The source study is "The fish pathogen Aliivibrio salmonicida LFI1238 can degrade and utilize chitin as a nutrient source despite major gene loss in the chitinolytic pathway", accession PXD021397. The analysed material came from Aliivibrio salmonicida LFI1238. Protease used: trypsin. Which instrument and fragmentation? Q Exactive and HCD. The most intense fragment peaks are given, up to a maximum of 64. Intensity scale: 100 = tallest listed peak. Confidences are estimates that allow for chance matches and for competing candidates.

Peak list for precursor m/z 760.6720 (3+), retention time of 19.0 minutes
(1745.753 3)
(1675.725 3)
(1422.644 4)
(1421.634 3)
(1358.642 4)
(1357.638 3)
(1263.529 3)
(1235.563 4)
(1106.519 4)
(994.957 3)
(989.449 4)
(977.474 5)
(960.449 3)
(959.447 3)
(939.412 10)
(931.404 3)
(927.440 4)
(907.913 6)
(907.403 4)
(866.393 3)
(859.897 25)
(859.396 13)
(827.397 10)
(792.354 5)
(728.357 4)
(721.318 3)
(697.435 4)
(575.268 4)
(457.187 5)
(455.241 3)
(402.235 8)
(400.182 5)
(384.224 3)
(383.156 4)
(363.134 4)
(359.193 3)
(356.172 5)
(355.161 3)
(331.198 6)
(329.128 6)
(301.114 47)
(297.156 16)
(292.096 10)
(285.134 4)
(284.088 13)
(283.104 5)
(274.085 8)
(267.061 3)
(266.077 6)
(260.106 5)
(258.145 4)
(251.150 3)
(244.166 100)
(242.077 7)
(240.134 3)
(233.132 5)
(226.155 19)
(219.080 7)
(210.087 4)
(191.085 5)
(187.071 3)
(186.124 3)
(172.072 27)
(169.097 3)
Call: GSM[Oxidation]ASVAFHLNNQM[Oxidation]NASEDPK
Confidence in the match: 90%
Modifications: oxidation on M3 and oxidation on M14; Chemical formula: C93H146N28O35S2; Precursor error: -0.2 ppm; Cleavages seen: 7 of 20; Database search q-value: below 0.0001; Protein: ADP-L-glycero-D-manno-heptose-6-epimerase (hldD, B6EPB6); Position in protein: 184-204; Species: Aliivibrio salmonicida; Precursor neutral mass: 2278.994 Da
Fragment annotation:
226.155  y_2-H2O
240.134  int(ASV-H2O)
244.166  y_2
258.145  int(ASV)
274.085  b_3-H2O
292.096  b_3
356.172  int(AFH)
359.193  y_3
363.134  b_4
455.241  int(VAFH)
575.268  y_5
866.393  y_15++
927.440  y_17-CH4SO++
959.447  y_17++
994.957  y_18++
1263.529  y_11